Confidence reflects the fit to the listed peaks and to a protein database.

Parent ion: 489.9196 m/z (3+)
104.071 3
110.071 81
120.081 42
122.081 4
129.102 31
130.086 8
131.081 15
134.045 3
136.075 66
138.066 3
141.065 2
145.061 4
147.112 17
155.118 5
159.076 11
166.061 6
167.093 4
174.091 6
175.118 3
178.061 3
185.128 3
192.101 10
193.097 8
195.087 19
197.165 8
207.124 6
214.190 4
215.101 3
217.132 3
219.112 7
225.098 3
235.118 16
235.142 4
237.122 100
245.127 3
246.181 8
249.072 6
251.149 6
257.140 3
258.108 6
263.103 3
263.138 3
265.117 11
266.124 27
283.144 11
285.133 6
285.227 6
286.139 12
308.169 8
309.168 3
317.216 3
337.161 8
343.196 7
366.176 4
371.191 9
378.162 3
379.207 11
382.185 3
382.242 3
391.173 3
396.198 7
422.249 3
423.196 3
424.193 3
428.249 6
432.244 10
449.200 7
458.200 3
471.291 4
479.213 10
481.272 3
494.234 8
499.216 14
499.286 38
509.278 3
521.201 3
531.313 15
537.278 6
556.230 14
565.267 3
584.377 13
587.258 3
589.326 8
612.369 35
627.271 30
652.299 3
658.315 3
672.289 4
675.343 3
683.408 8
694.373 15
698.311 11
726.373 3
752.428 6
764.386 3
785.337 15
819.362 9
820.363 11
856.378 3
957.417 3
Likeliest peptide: KIADALASAAGHLDD (99%)
PTMs: none; Chemical formula: C62H102N18O23; Bonds covered: 10 of 14; Stretches of unproven order: K1-D4, H12-L13
Ions assigned: 110.071 is H immonium; 134.045 is y1; 214.190 is a2; 249.072 is y2; 258.108 is ADA internal; 266.124 is AGH internal; 285.227 is a3; 308.169 is GHL internal; 337.161 is AAGH internal; 343.196 is ALAS internal; 366.176 is HLD internal; 371.191 is IADA internal; 379.207 is AGHL internal; 423.196 is GHLD internal; 428.249 is b4; 471.291 is a5; 481.272 is b5-H2O; 499.216 is y4; 499.286 is b5; 556.230 is y5; 584.377 is a6; 612.369 is b6; 627.271 is y6; 683.408 is b7; 698.311 is y7; 752.428 is b8-H2O; 785.337 is y8; 856.378 is y9

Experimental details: Protein digestion was performed with trypsin. MS instrument: Q Exactive Plus.